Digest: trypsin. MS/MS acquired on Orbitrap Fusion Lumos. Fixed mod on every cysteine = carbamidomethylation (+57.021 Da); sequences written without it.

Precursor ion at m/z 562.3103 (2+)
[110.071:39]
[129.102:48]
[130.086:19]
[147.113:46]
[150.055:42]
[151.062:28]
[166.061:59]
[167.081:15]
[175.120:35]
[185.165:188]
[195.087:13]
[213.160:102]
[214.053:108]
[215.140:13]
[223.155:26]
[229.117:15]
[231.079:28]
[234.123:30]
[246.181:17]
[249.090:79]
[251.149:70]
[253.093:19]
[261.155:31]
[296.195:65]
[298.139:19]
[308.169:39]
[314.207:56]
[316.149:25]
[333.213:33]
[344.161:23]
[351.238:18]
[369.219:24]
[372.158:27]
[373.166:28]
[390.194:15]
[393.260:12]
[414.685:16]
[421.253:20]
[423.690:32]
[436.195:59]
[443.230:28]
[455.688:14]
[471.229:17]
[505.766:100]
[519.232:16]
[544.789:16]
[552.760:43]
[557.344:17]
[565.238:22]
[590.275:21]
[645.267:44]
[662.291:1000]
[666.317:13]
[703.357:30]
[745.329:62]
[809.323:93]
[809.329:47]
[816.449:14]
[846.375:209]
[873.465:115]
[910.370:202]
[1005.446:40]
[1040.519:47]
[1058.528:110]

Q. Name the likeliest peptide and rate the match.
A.
#1 IHGIIAEENK (prob. 0.99)

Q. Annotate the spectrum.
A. y1 at 147.11, y2 at 261.16, y3 at 390.19, y4 at 519.23, y5 at 590.28, y6 at 703.36, y7 at 816.45, y8 at 873.47, y9++ at 505.77, b2 at 251.15, b3 at 308.17, b4 at 421.25, y1-H2O at 129.10, y1-NH3 at 130.09, y3-NH3 at 373.17, a2 at 223.16, a4 at 393.26, imm(H) at 110.07